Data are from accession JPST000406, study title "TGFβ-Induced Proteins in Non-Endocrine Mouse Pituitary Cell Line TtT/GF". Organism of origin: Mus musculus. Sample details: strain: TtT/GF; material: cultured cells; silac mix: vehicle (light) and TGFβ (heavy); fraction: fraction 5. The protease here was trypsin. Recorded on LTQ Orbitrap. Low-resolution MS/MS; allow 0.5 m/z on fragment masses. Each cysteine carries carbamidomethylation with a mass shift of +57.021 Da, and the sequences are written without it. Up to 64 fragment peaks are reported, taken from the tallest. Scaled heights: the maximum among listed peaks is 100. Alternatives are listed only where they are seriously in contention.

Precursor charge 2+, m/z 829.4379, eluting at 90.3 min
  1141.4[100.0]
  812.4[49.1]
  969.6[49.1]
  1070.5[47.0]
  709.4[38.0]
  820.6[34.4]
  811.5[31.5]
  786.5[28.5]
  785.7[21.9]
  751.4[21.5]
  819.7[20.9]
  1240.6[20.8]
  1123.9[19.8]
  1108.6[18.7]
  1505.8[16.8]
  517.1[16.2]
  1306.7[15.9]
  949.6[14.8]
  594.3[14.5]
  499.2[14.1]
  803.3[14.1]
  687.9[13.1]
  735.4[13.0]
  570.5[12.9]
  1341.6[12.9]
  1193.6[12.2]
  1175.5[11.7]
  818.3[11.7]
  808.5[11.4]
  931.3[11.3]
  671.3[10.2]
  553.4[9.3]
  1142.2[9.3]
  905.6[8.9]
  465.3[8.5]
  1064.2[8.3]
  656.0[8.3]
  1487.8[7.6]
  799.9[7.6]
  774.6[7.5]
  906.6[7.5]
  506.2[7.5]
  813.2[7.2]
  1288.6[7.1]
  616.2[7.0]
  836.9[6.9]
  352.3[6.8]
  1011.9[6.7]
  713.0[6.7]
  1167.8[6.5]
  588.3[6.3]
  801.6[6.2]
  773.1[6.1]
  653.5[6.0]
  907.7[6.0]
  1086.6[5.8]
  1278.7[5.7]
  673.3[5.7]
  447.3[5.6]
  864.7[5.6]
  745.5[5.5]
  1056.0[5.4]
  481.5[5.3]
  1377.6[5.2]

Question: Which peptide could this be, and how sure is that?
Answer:
#1 TSQTVATFLDELAQK(+6.02) - almost certain

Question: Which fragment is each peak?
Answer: 352.3 -> y3 | 447.3 -> y4-18 | 465.3 -> y4 | 499.2 -> b5-18 | 517.1 -> b5 | 588.3 -> b6 | 594.3 -> y5 | 671.3 -> b7-18 or y12^2 | 709.4 -> y6 | 735.4 -> y13^2 | 808.5 -> a8 | 818.3 -> b8-18 | 820.6 -> precursor-18^2 | 931.3 -> b9-18 | 949.6 -> b9 | 969.6 -> y8 | 1070.5 -> y9 | 1141.4 -> y10 | 1175.5 -> b11-18 | 1193.6 -> b11 | 1240.6 -> y11 | 1278.7 -> a12 | 1288.6 -> b12-18 | 1306.7 -> b12 | 1341.6 -> y12 | 1377.6 -> b13 | 1487.8 -> b14-18 | 1505.8 -> b14

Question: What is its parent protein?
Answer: Thimet oligopeptidase (Thop1, Q8C1A5), residues 287 to 301.

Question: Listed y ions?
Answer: y3, y4, y5, y6, y8, y9, y10, y11, y12 and y13.